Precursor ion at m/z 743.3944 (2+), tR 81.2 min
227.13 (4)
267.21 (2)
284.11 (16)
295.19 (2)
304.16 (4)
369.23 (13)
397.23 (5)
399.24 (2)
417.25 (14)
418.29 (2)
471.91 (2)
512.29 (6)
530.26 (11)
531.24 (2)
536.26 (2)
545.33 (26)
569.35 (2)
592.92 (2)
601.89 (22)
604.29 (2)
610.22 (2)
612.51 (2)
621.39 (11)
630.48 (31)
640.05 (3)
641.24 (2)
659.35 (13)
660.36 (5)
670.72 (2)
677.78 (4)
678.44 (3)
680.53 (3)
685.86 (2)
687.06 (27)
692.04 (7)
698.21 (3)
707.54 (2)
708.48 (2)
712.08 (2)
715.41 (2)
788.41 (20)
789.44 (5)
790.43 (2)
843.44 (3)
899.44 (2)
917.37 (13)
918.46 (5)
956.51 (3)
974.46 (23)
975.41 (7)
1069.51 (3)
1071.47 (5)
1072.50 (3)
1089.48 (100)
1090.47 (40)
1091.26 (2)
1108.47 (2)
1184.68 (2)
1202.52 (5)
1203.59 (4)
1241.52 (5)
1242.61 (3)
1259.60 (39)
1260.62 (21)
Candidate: ILGLN[+0.9840]GEEEIIER
Match probability: 99%
Modified residues: deamidation on N5; Molecular formula: C64H108N16O24; Calculated monoisotopic mass: 1484.7722 Da; Error: +1.4 ppm; Share of listed intensity explained: 88%; Backbone bonds with an ion: 11 of 12; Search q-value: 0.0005; Species: Mesomycoplasma hyopneumoniae; Residues the ladder does not order: E12-R13
Identified fragments: y9 (1089.48), y9 iso1 (1090.47), y11 (1259.60), y11++ (630.48), y12++ (687.06), y9++ (545.33), y8 (974.46), y10++ (601.89), y11 iso1 (1260.62), y6 (788.41), b3 (284.11), y3 (417.25), y7 (917.37), a4 (369.23), y5 (659.35), y4 (530.26), y11-H2O++ (621.39), y8 iso1 (975.41), y6 iso1 (789.44), y7 iso1 (918.46), y10 (1202.52), y11-H2O (1241.52), b4 (397.23), y5 iso1 (660.36), y9-H2O (1071.47), y2 (304.16), b2 (227.13), y10 iso1 (1203.59), b7 (698.21), b10 (1069.51), y3-H2O (399.24), y9-H2O++ (536.26), y3 iso1 (418.29), y4 iso1 (531.24), b6 (569.35), y7-H2O (899.44)

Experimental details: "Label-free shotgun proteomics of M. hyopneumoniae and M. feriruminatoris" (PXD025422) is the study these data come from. Species in the dataset: Mesomycoplasma hyopneumoniae 232 and Mycoplasma feriruminatoris. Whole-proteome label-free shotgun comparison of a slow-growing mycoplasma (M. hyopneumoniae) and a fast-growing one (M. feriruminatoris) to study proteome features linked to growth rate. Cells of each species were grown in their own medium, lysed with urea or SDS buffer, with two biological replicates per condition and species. Protein cleavage by trypsin. How were the spectra acquired? On LTQ Orbitrap Velos, using CID. The fragment scans are low resolution (about ±0.5 m/z).